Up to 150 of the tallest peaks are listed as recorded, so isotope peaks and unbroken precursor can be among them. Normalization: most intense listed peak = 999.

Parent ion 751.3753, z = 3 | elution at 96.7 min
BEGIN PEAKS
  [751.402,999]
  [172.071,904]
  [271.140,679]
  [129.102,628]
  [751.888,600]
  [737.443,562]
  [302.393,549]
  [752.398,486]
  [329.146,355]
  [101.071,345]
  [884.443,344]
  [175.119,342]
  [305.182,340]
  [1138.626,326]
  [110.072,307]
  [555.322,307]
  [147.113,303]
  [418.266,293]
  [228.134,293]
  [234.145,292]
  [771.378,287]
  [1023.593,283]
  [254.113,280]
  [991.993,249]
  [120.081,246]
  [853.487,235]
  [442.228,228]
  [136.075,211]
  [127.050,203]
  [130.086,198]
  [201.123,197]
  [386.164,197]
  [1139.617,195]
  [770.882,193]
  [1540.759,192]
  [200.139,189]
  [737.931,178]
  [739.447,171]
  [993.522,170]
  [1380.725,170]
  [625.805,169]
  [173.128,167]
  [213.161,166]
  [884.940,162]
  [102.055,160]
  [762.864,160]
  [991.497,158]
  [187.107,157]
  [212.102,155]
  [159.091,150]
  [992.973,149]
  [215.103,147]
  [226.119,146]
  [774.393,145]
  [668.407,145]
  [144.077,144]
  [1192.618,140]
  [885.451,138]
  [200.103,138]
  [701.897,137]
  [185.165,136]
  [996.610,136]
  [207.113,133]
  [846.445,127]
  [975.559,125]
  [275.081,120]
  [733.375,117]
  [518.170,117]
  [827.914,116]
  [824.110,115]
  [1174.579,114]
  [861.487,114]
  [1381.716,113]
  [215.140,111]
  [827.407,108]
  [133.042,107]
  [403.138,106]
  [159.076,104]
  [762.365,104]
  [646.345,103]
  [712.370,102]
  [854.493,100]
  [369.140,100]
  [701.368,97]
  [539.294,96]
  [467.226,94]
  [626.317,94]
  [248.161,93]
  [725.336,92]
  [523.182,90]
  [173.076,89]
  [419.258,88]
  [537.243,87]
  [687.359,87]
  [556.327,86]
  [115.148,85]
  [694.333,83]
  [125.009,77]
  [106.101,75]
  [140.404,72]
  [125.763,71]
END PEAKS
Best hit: NGVDVNIC(+57.02)NQN(+0.98)GLNALHLASK
Match confidence: 0.98
Mods: carbamidomethylation on C8 and deamidation on N11; Molecular formula: C93H154N30O33S; Monoisotopic mass: 2251.1015 Da; Matched intensity: 56%; Bonds covered: 16 of 20; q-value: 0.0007; Order not shown by the fragments: N1-G2, N6-I7, N9-Q10, G12-L13
What each peak is: 101.07 imm. Q; 110.07 imm. H; 129.10 y1-H2O; 130.09 y1-NH3; 133.04 imm. C(cam); 144.08 a2; 147.11 y1; 159.08 int. AS; 172.07 b2; 173.08 b2 M+1; 187.11 int. VD-CO; 200.14 int. NI-CO; 201.12 y4-NH3^2; 215.10 int. VD; 228.13 int. NI; 234.15 y2; 254.11 b3-NH3; 271.14 b3; 275.08 int. C(+57.02)N; 305.18 y3; 329.15 int. DVN; 369.14 b4-NH3; 386.16 b4; 403.14 int. C(+57.02)NQ; 418.27 y4; 442.23 int. DVNI; 467.23 b5-H2O; 518.17 int. C(+57.02)NQN(+0.98); 555.32 y5; 556.33 y5 M+1; 668.41 y6; 712.37 b7; 739.45 y7; 762.37 y14-NH3^2; 762.86 y14-NH3^2 M+1; 770.88 y14^2; 771.38 y14^2 M+1; 853.49 y8; 854.49 y8 M+1; 884.44 y16^2; 884.94 y16^2 M+1; 885.45 y16^2 M+2; 991.50 y18^2; 991.99 y18^2 M+1; 1023.59 y10; 1138.63 y11; 1139.62 y11 M+1; 1380.73 y13; 1381.72 y13 M+1; 1540.76 y14

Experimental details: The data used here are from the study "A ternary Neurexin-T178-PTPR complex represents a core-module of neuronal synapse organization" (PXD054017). The study covers Mus musculus and Rattus norvegicus. Experimental condition: material: brain membrane fraction; treatment: none (input membranes); method: Q Exactive HF-X, HCD top25. The enzyme used for digestion was trypsin. The fragmentation method was HCD.